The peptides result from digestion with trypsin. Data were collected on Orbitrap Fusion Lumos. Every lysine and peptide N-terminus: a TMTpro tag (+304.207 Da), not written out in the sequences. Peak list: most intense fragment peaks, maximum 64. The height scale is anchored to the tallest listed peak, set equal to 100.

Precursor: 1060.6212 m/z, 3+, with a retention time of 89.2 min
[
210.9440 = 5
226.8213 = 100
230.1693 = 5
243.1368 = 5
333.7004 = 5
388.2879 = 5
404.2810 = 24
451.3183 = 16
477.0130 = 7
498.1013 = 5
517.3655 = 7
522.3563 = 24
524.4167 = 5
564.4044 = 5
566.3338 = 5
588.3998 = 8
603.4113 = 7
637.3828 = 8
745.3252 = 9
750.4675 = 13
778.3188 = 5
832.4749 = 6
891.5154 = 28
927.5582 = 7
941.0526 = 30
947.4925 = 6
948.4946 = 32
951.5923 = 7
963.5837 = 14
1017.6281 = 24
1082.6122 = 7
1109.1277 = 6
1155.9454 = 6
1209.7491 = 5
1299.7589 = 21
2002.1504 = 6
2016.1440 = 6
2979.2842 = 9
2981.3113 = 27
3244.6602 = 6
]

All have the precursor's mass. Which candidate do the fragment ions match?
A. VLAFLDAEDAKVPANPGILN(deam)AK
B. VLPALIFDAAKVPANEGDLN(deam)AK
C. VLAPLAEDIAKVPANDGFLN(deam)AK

A
Totals of matched b and y ions: 15 for A, 6 for B and 8 for C.

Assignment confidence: almost certain, 99%
Marked peaks:
404.2810: b1
451.3183: y1
517.3655: b2
522.3563: y2
566.3338: y8++
588.3998: b3
603.4113: internal AKV
637.3828: y3
750.4675: y4
891.5154: b11++
941.0526: b12++
951.5923: y13++
963.5837: b6
1017.6281: y7
1109.1277: y16++
1299.7589: y10